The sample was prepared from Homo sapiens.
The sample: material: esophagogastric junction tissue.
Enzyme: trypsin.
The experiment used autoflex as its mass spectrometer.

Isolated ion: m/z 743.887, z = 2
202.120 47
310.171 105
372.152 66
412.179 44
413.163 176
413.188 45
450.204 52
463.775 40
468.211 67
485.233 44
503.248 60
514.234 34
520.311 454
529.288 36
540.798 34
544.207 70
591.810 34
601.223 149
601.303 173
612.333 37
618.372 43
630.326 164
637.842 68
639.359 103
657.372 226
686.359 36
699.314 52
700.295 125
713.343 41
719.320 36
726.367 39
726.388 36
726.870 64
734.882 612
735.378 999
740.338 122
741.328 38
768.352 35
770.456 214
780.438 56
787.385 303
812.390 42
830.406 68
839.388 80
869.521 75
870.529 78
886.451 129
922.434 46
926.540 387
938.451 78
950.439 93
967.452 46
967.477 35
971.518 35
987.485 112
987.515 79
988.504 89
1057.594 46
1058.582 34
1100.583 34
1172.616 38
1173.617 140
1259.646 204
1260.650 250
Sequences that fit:
1. QVSDMGVIHPLYK [99%]
Modified residues: none | Formula: C67H107N17O19S | Calculated monoisotopic mass: 1485.7650 Da | Bonds covered: 9 of 12 | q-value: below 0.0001 | From protein: Beta-sarcoglycan (SGCB, Q16585) | Protein's organism: Homo sapiens | Neutral mass: 1485.759 Da | Residues the ladder does not order: Q1-V2, P10-L11, Y12-K13
Labelled peaks:
| m/z | ion |
|---|---|
| 310.171 | y2 |
| 520.311 | y4 |
| 657.372 | y5 |
| 770.456 | y6 |
| 869.521 | y7 |
| 926.540 | y8 |
| 463.775 | y8^2 |
| 1057.594 | y9 |
| 529.288 | y9^2 |
| 1172.616 | y10 |
| 1259.646 | y11 |
| 630.326 | y11^2 |
| 830.406 | b8 |
| 967.477 | b9 |
| 412.179 | b4-18 |
| 413.163 | b4-17 |
| 544.207 | b5-17 |
| 601.223 | b6-17 |
| 699.314 | b7-18 |
| 700.295 | b7-17 |
| 812.390 | b8-18 |
| 950.439 | b9-17 |
| 734.882 | prec-18^2 |
| 735.378 | prec-17^2 |
| 870.529 | y7 iso1 |
| 1260.650 | y11 iso1 |